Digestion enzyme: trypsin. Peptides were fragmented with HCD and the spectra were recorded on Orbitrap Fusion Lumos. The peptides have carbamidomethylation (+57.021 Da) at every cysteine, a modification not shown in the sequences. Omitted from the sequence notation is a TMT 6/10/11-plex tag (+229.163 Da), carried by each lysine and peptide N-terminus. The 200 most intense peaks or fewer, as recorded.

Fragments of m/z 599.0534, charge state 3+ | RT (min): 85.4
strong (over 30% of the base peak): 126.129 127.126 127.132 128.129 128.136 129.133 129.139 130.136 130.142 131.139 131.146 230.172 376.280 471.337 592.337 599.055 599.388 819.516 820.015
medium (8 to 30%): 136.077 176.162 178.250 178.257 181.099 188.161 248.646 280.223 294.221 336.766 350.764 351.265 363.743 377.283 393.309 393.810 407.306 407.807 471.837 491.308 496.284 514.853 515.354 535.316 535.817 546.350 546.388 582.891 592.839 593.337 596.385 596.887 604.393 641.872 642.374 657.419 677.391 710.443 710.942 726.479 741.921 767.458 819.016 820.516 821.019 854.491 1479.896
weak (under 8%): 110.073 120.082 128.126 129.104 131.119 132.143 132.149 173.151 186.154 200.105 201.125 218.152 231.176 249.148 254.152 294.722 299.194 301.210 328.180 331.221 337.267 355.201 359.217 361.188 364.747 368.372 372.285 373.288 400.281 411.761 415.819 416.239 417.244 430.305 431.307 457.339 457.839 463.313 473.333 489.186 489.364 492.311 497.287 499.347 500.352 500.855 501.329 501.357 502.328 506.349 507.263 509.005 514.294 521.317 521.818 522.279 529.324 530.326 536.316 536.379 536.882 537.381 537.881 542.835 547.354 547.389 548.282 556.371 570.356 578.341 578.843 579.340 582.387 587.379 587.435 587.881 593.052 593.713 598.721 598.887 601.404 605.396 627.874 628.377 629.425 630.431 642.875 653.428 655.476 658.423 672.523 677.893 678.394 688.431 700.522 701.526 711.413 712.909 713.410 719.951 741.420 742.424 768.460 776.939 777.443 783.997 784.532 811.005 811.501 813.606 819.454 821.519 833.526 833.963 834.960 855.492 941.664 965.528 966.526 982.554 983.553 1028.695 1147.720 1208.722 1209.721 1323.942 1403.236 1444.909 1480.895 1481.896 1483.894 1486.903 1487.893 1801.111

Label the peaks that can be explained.
y(1) +K 376.28 | y(2) +D 491.31 | y(3) +I 604.39 | y(4) +Y 767.46 | y(5) +S 854.49 | y(6) +Q 982.55 | y(8) +LI 1208.72 | b(1) +K 587.44 | b(1) 2+ 294.22 | b(2) +L 700.52 | b(2) 2+ 350.76 | b(3) +I 813.61 | b(3) 2+ 407.31 | b(4) +Q 941.66 | b(4) 2+ 471.34 | b(5) +S 1028.70 | b(5) 2+ 514.85 | b(6) 2+ +Y 596.39 | b(8) 2+ +ID 710.44 | y(6)-NH3 965.53 | b(6)-H2O 2+ 587.38 | a(2) 672.52 | parent-H2O 3+ 593.05 | parent 3+ 599.06 | immonium Y 136.08 | cleaved tag 230.17 | tag reporter 126.13 | tag reporter 127.13 | tag reporter 127.13 | tag reporter 128.13 | tag reporter 128.13 | tag reporter 128.14 | tag reporter 129.13 | tag reporter 129.14 | tag reporter 130.14 | tag reporter 130.14 | tag reporter 131.14 | tag reporter 131.15 | tag reporter isotope 132.14 | tag reporter isotope 132.15 | cleaved tag isotope 231.18 | b(1) 2+ isotope 294.72 | b(2) 2+ isotope 351.27 | y(1) isotope 377.28 | b(3) 2+ isotope 407.81 | b(4) 2+ isotope 471.84 | y(2) isotope 492.31 | b(5) 2+ isotope 515.35 | b(6)-H2O 2+ isotope 587.88 | b(6) 2+ isotope 596.89 | y(3) isotope 605.40 | b(2) isotope 701.53 | b(8) 2+ isotope 710.94 | y(4) isotope 768.46 | y(5) isotope 855.49 | y(6)-NH3 isotope 966.53 | y(6) isotope 983.55 | y(8) isotope 1209.72

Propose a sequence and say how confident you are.
KLIQSYIDK (prob. 99%)

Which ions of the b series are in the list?
b1, b2, b3, b4, b5, b6 and b8.

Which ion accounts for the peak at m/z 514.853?
m/z 514.853 is due to b(5) 2+, that is, the first 5 residues (KLIQS), charge 2+.